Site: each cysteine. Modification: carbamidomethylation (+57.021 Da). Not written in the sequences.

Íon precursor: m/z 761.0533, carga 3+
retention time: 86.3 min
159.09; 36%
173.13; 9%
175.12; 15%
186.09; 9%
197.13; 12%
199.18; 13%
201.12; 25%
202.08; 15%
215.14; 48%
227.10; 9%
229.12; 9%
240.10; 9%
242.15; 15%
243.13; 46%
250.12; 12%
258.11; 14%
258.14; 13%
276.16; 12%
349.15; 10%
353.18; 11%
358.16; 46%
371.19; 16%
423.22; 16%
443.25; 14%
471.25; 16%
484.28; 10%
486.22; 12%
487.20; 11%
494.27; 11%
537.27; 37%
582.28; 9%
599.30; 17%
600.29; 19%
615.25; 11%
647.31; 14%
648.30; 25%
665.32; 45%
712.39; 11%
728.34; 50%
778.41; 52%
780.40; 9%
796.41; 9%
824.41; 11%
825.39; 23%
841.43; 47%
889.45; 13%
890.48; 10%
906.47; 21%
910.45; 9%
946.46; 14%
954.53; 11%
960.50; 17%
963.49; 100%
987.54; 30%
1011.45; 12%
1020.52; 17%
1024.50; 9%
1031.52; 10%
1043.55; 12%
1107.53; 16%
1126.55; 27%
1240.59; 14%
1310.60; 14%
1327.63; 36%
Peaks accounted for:
- y2 +EK, 276.16
- y3 +F, 423.22
- y4 +N, 537.27
- y5 +Q, 665.32
- y6 +I, 778.41
- y7 +Q, 906.47
- y8 +G, 963.49
- y9 +Y, 1126.55
- y10 +N, 1240.59
- y11 +S, 1327.63
- b2 +IE, 243.13
- b3 +D, 358.16
- b4 +I, 471.25
- b5 +E, 600.29
- b6 +Q, 728.34
- b7 +L, 841.43
- y5-H2O, 647.31
- y5-NH3, 648.30
- y7-NH3, 889.45
- y8-NH3, 946.46
- y11-NH3, 1310.60
- b5-H2O, 582.28
- b7-NH3, 824.41
- a2, 215.14
- a4, 443.25
- int. LS-CO, 173.13
- int. GQ, 186.09
- int. LS, 201.12
- int. SN, 202.08
- int. DI, 229.12
- int. EQ-H2O, 240.10
- int. QL, 242.15
- int. EQ, 258.11
- int. YGQ, 349.15
- int. IEQ-H2O, 353.18
- int. IEQ, 371.19
- int. IEQL, 484.28
- int. DIEQ, 486.22
Sequence: IEDIEQLLSNYGQIQNFEK
Confidence: 99%
Modified residues: none
Elemental formula: C101H157N25O35
Monoisotopic mass: 2280.1274 Da
Error: +4.7 ppm
Matched intensity: 71%
Precursor neutral mass: 2280.138 Da
Order taken from the database: I1-E2, E18-K19

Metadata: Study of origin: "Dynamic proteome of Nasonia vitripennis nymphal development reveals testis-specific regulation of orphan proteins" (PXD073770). organism=Nasonia vitripennis. Peptides were generated by digestion with trypsin. Measurements were performed with Q Exactive HF as the instrument.